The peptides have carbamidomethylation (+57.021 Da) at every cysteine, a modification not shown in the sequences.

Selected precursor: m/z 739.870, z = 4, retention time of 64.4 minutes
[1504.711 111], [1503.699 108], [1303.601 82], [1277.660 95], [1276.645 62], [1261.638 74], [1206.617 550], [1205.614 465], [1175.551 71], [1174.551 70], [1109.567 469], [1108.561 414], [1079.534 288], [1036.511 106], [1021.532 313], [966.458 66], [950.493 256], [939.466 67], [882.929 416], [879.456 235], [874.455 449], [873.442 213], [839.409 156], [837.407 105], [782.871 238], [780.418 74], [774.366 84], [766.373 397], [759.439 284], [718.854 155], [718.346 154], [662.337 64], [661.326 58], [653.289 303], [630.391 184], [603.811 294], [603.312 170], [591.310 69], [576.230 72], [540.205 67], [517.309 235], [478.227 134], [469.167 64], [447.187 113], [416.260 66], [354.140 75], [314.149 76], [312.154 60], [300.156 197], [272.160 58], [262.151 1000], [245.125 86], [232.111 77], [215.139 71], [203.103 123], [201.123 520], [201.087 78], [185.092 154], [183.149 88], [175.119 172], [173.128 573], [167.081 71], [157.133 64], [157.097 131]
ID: LADTHDLLAEISLENERYPNAITDSR (confidence 99%)
Modified residues: none
Monoisotopic mass: 2955.4574 Da
Cleavages seen: 17 of 25
Protein: NASP-related protein sim3 (MMYC01_202232, A0A175WAD2)
Residues: 259-284
Organism: Madurella mycetomatis
Precursor neutral mass: 2955.451 Da
Labelled peaks:
mz,ion
175.119,y1+
262.151,y2+
478.227,y4+
591.310,y5+
873.442,y8+
1036.511,y9+
661.326,y11++
718.346,y12++
782.871,y13++
839.409,y14++
939.466,y16++
300.156,b3+
653.289,b6+
766.373,b7+
879.456,b8+
950.493,b9+
1079.534,b10+
882.929,b16++
245.125,y2-NH3+
774.366,y13-NH3++
1261.638,b12-H2O+
157.133,a2+
272.160,a3+
201.087,int(AE)
215.139,int(IT)
354.140,int(DTH)
469.167,int(DTHD)
718.854,y12++ isotope
Looks chimeric with: SLAPSFDEITAAVR/2 at m/z 738.89, with b2+ 201.123, y4+ 416.260, y5+ 517.309, b6+ 603.312, y6+ 630.391, y7+ 759.439, y9+ 1021.532, y10+ 1108.561, y11+ 1205.614, y12+ 1276.645

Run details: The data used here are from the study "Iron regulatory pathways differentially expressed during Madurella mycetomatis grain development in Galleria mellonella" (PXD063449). Sample source (organism): Madurella mycetomatis. Recorded for this sample: strain: MM55; material: mycelia; treatment: iron limitation; time: 7 days; medium: iron-deplete yeast nitrogen base with glucose and glutamine, pH 6.5; extract: SDS lysate, FASP tryptic digest. The protease here was trypsin. Instrument: Q Exactive, HCD.